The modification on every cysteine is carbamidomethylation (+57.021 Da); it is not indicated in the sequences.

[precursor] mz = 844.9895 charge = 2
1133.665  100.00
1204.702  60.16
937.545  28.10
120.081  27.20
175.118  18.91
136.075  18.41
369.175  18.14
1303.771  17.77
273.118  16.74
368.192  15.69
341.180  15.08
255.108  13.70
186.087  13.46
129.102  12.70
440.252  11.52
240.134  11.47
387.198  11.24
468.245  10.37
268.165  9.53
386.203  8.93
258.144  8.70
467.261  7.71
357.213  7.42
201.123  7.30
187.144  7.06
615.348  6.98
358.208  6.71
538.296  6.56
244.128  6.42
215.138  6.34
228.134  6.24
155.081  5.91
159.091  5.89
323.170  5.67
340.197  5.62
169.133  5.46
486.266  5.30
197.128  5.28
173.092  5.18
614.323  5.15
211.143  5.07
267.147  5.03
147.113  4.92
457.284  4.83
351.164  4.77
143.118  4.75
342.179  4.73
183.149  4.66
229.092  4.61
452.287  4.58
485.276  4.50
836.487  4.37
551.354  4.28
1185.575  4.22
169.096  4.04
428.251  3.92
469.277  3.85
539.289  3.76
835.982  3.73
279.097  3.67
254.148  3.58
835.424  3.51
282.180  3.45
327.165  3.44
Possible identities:
#1 QGSLVAPVPLIQVPDR 0.99
PTMs: none | Calculated monoisotopic mass: 1687.9621 Da | Bonds covered: 10 of 15 | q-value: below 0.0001 | Protein match: SET domain-containing protein (PHATRDRAFT_42590, B7FNU8) | Protein's organism: Phaeodactylum tricornutum | Residues whose order the peaks leave open: Q1-G2, P7-V8, P9-I11, P14-D15
Labelled peaks:
  169.096 internal AP
  169.133 internal PV-CO
  175.118 y1
  183.149 internal PL-CO
  186.087 b2
  197.128 internal PV
  201.123 internal SL
  211.143 internal PL
  228.134 internal QV
  240.134 internal GSL-H2O
  255.108 b3-H2O
  258.144 internal GSL
  268.165 internal VAP
  273.118 b3
  357.213 internal GSLV
  358.208 a4
  368.192 b4-H2O
  369.175 b4-NH3
  386.203 b4
  387.198 y3
  452.287 internal PLIQ
  467.261 b5-H2O
  468.245 b5-NH3
  469.277 y8²⁺
  485.276 b5
  486.266 y4
  538.296 b6-H2O
  551.354 internal PLIQV
  614.323 y5
  835.982 precursor-H2O²⁺
  836.487 precursor-H2O²⁺+i
  937.545 y8
  1133.665 y10
  1204.702 y11
  1303.771 y12

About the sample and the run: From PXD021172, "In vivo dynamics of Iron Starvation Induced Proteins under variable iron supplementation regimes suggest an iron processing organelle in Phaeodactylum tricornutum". The origin of the sample is Phaeodactylum tricornutum. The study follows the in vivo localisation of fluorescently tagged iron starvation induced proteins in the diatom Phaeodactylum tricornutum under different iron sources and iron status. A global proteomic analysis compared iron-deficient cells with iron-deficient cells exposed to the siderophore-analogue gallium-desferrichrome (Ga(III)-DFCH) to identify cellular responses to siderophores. Conditions of this sample: material: cells. The sample was digested using trypsin. Tandem mass spectra were obtained on Q Exactive Plus.